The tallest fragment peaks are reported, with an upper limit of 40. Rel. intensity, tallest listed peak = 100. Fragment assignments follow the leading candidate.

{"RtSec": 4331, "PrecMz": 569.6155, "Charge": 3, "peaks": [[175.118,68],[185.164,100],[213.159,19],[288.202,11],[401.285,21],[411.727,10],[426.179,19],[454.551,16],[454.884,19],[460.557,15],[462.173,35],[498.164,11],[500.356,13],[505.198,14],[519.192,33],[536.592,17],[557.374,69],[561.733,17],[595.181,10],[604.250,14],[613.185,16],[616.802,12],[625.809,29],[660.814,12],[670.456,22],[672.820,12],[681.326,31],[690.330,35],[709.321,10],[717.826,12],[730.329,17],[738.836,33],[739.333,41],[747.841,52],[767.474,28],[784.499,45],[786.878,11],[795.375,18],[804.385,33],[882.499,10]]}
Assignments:
- 175.118: y1 +R
- 288.202: y2 +L
- 401.285: y3 +L
- 500.356: y4 +V
- 557.374: y5 +G
- 670.456: y6 +I
- 784.499: y7 +N
- 625.809: y12^2
- 690.330: y13^2 +E
- 460.557: y13^3
- 747.841: y14^2 +D
- 804.385: y15^2 +L
- 536.592: y15^3
- 213.159: b2 +VL
- 767.474: y7-17
- 616.802: y12-18^2
- 681.326: y13-18^2
- 738.836: y14-18^2
- 739.333: y14-17^2
- 795.375: y15-18^2
- 185.164: a2
Proposed sequence: VLDEGQAGDNIGVLLR + a calcium ion in place of two protons (+37.947 Da) (site open)
Probability correct: 0.90
Also possible: none in contention
Protein match: Elongation factor Tu (tufB, A0A0K2G9S8) | Neutral mass: 1705.825 Da

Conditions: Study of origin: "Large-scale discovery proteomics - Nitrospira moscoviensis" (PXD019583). Species sampled: Nitrospira moscoviensis. Recorded for this sample: run type: fraction series; strain: M-1; genome: NZ_CP011801.1; material: cells; medium: NOB mineral salts medium with nitrite; setting: membrane bioreactor, steady state; extract: soluble protein fraction, high pH reversed-phase fractionated; fraction: high pH fraction 4. The protease here was trypsin. Instrument | Q Exactive.